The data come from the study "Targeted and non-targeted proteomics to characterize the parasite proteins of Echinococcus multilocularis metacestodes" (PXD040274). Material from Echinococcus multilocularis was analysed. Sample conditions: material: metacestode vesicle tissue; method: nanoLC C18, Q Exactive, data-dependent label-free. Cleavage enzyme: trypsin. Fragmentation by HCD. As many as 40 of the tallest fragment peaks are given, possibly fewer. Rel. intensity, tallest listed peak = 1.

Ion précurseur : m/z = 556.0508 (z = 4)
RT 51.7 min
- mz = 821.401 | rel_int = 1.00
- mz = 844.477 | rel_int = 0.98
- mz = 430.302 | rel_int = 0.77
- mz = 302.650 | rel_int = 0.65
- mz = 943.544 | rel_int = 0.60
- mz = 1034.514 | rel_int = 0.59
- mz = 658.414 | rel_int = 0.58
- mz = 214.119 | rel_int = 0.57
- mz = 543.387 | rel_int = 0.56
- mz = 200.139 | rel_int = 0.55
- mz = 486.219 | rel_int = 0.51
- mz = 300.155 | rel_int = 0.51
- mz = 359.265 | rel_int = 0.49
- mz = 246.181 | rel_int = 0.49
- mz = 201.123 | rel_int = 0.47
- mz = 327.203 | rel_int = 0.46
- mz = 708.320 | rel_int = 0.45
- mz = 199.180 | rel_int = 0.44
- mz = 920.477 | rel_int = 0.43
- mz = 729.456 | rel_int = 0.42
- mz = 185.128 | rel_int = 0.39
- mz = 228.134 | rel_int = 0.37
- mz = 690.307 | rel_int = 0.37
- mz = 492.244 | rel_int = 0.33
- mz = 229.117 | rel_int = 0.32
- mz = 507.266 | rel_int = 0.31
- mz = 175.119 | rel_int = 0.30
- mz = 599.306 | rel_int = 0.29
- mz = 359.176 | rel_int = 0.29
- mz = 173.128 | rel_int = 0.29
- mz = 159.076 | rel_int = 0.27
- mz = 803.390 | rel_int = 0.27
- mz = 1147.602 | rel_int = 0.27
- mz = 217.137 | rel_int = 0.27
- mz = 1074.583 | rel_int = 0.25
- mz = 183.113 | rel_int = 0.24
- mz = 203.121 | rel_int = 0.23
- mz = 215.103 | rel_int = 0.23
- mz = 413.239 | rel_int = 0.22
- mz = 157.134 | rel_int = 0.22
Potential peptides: {"KTDFESLVNLMVDADLALVK": "near certain, 99%"}
PTMs: none | Chemical formula: C99H165N23O32S | Calculated mass: 2220.1712 Da | Error: +1.3 ppm | Bond coverage: 14 of 19 | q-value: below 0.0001 | Neutral mass: 2220.174 Da | Residues the ladder does not order: K1-F4, E5-S6, V19-K20
Fragment annotation: int(LA-28) 157.134, int(SL-28) 173.128, int(SL-18) 183.113, int(LA) 185.128, int(NL-28) 200.139, int(SL) 201.123, int(VN) 214.119, int(VD) 215.103, int(NL) 228.134, int(DL) 229.117, y(2) 246.181, int(ADL) 300.155, int(LVN) 327.203, int(NLM) 359.176, y(3) 359.265, int(DLAL) 413.239, y(4) 430.302, b(4) 492.244, y(5) 543.387, y(6) 658.414, b(6)-18 690.307, b(6) 708.320, y(7) 729.456, b(7)-18 803.390, b(7) 821.401, y(8) 844.477, b(8) 920.477, y(9) 943.544, b(9) 1034.514, y(10) 1074.583, b(10) 1147.602